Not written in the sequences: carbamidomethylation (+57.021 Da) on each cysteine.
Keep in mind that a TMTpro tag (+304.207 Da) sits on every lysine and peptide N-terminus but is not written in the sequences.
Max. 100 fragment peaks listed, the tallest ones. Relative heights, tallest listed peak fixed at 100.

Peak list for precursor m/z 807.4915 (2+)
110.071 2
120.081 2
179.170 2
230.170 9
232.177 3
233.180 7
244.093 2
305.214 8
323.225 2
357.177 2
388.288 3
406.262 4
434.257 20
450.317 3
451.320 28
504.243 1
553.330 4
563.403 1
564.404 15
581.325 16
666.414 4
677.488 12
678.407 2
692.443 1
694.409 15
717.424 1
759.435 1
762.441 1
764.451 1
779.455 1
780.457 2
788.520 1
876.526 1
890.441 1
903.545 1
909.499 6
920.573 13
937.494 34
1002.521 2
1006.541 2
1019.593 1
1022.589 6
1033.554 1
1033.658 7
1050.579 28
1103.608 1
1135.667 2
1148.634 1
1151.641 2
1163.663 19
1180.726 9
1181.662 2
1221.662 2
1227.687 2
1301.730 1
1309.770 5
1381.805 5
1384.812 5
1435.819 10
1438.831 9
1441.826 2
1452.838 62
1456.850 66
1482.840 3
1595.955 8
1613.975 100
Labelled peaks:
ion	m/z
parent+	1613.975
b5+	937.494
b6+	1050.579
y1+	451.320
b1+	434.257
b7+	1163.663
b2+	581.325
y2+	564.404
b3+	694.409
y5+	920.573
y3+	677.488
y7+	1180.726
tag ion	305.214
y6+	1033.658
a6+	1022.589
a5+	909.499
a1+	406.262
a3+	666.414
a2+	553.330
immonium F	120.081
int(LNE)	357.177
a7+	1135.667
y4-H2O+	788.520
b6-NH3+	1033.554
y5-NH3+	903.545
int(FLNE)	504.243
Top candidate: EFLNELLK
ID confidence: 99%
Runners-up: none in contention
Modified residues: only the fixed ones
Chemical formula: C63[13C]14H126N12[15N]4O20
Monoisotopic mass: 1612.9685 Da
Precursor error: -0.1 ppm
Explained intensity: 60%
Backbone bonds with an ion: 6 of 7
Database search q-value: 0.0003

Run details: Sample origin: Rattus norvegicus. Conditions of this sample: material: hippocampus; time: aged (70 weeks old at start); tmt mix: ethanol gavage and water gavage rats; fraction: 10. The peptides come from proteins digested with trypsin. Note that the instrument was Q Exactive HF.